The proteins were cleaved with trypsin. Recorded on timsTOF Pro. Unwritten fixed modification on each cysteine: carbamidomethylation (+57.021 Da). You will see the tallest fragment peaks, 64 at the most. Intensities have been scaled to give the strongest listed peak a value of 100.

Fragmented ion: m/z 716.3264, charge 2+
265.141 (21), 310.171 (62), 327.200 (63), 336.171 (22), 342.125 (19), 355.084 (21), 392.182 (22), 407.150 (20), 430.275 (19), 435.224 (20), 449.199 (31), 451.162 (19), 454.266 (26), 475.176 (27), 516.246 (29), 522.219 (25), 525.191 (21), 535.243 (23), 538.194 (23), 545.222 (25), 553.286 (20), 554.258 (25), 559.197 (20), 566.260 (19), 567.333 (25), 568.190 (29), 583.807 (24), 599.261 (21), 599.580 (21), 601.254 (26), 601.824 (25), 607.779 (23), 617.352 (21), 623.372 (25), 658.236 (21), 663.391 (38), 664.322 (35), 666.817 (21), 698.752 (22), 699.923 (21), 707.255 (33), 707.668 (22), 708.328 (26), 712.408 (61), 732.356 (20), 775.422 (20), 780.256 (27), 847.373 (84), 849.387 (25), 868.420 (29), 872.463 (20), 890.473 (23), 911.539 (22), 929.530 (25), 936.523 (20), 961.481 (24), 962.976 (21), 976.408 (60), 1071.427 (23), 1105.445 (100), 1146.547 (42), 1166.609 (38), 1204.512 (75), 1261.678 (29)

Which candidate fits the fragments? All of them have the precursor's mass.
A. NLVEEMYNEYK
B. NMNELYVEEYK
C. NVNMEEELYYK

Candidate A, NLVEEMYNEYK.

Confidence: almost certain
Peak identities:
| m/z | ion |
|---|---|
| 310.17 | y2 |
| 847.37 | y6 |
| 976.41 | y7 |
| 1105.45 | y8 |
| 1204.51 | y9 |
| 327.20 | b3 |
| 535.24 | y4-18 |
| 538.19 | int(EMYN) |